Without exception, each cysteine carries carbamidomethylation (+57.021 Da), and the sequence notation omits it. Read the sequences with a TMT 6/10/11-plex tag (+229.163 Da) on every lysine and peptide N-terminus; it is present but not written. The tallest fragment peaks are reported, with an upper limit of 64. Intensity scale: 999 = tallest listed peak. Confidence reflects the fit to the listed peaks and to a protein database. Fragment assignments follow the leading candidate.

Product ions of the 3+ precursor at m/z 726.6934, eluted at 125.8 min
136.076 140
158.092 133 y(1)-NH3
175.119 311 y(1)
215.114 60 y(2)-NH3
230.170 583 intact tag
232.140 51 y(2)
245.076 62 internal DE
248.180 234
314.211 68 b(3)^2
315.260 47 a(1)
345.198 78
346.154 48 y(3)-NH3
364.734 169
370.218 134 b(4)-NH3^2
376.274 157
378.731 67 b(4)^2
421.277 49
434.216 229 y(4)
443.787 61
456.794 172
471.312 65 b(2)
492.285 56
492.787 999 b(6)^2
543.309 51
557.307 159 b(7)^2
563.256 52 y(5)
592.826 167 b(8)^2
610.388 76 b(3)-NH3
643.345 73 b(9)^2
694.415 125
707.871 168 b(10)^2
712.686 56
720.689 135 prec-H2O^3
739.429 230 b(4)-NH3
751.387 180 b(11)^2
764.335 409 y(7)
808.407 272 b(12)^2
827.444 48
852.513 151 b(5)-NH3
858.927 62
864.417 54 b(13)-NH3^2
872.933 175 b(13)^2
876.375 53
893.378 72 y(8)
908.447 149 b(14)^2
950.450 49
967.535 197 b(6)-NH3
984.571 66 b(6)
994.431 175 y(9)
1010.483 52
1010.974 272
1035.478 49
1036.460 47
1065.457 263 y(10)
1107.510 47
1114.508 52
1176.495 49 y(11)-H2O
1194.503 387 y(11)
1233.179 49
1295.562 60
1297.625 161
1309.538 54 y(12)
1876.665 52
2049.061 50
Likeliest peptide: LQRELDEATESNEAMGR, confident
Theoretical neutral mass: 2177.0586 Da; Mass error: -0.1 ppm; Intensity explained: 73%; Backbone bonds with an ion: 15 of 16; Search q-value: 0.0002; Protein's organism: Homo sapiens; Observed mass: 2177.058 Da

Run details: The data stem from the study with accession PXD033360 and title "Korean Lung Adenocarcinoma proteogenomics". This sample is of Homo sapiens origin. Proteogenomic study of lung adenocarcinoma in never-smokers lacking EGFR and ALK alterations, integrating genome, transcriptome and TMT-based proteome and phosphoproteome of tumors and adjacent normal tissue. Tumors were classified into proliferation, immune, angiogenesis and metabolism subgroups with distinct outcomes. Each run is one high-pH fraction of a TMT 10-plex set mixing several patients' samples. Recorded for this sample: material: lung tissue; clinical group: never-smoker lung adenocarcinoma without EGFR or ALK alteration; extract: tryptic peptides, high-pH reversed-phase fraction, global proteome; fraction: 13. Peptides were generated by digestion with trypsin. Instrument and fragmentation method: Q Exactive, HCD.